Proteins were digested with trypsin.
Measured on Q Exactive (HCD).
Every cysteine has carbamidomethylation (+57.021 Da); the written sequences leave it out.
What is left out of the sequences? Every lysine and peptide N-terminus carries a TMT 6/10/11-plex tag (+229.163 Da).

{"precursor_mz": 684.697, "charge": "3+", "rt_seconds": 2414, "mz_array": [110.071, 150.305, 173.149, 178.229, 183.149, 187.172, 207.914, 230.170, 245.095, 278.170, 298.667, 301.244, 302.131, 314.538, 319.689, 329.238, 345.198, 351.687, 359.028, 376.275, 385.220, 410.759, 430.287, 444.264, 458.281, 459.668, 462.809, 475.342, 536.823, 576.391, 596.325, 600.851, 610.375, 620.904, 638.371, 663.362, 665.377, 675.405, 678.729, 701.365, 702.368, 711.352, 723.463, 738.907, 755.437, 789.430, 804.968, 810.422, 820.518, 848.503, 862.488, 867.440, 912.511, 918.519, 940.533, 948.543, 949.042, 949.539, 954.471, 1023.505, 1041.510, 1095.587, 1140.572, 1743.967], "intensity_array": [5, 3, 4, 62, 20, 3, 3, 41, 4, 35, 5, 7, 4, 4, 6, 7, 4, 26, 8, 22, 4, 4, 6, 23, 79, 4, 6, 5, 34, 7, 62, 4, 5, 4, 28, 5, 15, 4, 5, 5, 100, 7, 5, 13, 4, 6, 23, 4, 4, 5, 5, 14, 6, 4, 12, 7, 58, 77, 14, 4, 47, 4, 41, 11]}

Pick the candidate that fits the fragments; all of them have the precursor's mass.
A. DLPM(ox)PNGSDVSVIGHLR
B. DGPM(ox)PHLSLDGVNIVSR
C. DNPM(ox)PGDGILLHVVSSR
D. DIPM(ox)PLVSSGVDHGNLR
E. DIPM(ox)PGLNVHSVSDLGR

Answer: D (DIPM(ox)PLVSSGVDHGNLR). Number of matched b and y ions: 3 for A, 1 for B, 1 for C, 12 for D and 3 for E.

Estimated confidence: very strong
Peak identities: 596.325 [y5], 298.667 [y5++], 711.352 [y6], 810.422 [y7], 867.440 [y8], 954.471 [y9], 1041.510 [y10], 1140.572 [y11], 345.198 [b1], 458.281 [b2], 702.368 [b4], 912.511 [b6], 385.220 [y3-NH3], 1023.505 [y10-H2O], 638.371 [b4-CH4SO], 848.503 [b6-CH4SO], 430.287 [a2], 663.362 [p-CH4SO+++], 110.071 [Imm-H], 230.170 [whole tag]